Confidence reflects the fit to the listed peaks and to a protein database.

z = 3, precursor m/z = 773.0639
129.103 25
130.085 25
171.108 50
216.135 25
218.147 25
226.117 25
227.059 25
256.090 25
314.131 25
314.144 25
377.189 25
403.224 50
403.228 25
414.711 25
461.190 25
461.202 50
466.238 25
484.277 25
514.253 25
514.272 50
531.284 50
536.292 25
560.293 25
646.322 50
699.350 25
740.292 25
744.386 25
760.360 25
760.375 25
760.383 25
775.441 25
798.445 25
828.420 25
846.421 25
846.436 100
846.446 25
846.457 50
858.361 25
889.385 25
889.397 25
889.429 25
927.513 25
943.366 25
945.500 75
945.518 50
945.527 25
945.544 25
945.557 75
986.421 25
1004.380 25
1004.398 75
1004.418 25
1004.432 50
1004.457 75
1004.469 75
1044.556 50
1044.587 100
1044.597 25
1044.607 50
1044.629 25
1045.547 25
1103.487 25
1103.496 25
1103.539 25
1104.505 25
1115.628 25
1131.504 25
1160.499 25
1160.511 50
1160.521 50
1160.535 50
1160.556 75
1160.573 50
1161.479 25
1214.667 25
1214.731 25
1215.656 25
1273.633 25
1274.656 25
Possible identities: {"GLSKPSEFVVIGVDENDQNAAK": 0.99}
Formula: C100H161N27O36 | Calculated monoisotopic mass: 2316.1598 Da | Backbone bonds with an ion: 12 of 21 | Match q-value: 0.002 | Protein match: Chlorophyll a-b binding protein CP29 (Lhcb4, Q93WD2) | Protein positions: 77-98 | Organism: Chlamydomonas reinhardtii
Peak annotations: y2 = 218.147, y4 = 403.228, y5 = 531.284, y6 = 646.322, y7 = 760.360, y8 = 889.397, y9 = 1004.432, y10 = 1103.496, y11 = 1160.521, b8 = 846.436, b9 = 945.500, b10 = 1044.587, b12 = 1214.667, y1-H2O = 129.103, y1-NH3 = 130.085, y5-NH3 = 514.253, y9-H2O = 986.421, b8-H2O = 828.420, b8-H2O^2 = 414.711, b10-NH3^2 = 514.272, int(QNA) = 314.144, int(PSEF) = 461.202, y10+i = 1104.505

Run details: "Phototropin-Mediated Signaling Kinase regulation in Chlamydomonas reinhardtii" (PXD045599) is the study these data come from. Species: Chlamydomonas reinhardtii. Protease: trypsin. The experiment used TripleTOF 5600 as its mass spectrometer.